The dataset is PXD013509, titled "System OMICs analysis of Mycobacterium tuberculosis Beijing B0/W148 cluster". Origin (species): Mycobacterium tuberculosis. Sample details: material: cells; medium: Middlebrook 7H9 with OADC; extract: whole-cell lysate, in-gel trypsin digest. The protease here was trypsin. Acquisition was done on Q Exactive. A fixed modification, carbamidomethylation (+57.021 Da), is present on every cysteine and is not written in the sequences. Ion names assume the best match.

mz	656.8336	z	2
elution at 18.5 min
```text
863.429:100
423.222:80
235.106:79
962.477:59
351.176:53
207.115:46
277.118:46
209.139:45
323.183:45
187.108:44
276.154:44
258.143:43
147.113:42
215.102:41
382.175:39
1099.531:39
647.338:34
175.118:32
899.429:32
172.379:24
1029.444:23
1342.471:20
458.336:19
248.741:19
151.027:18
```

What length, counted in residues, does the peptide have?
13 residues.

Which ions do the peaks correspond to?
175.12	y1 +R
647.34	y6
863.43	y8 +TD
962.48	y9 +V
1099.53	y10 +H
351.18	b4
276.15	b6++ +VT
323.18	a4

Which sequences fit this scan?
GGVHVTDVTNASR
Chance of being right: 0.99
Runners-up: none